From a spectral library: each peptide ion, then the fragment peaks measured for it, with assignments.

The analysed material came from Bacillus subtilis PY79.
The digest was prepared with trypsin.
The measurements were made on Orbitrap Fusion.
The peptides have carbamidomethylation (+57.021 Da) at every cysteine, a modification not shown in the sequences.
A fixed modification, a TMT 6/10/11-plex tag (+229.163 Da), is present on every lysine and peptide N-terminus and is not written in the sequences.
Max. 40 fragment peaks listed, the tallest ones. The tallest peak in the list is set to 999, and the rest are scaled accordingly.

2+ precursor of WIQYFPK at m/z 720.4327
110.07 46
120.08 33 imm. F
159.09 19 imm. W
176.16 47
183.15 27
188.16 36
211.14 15
220.19 30
230.17 351 whole tag
242.15 14
248.18 841
259.27 999
315.20 22
346.22 17
376.28 93 y1
388.26 79 a1
405.36 27
416.25 163 b1
473.33 291 y2
501.34 15 a2
529.34 72 b2
546.36 17
620.40 92 y3
624.37 21
629.40 22 a3
631.39 36
657.39 147 b3
684.39 18
774.41 23
783.46 39 y4
792.46 41 a4
820.46 136 b4
894.50 19 y5-NH3
911.52 26 y5
939.53 27 a5
967.53 58 b5
1024.60 24 y6
1281.72 123
1439.85 186 precursor
1491.81 25
How sure: fairly high, 90%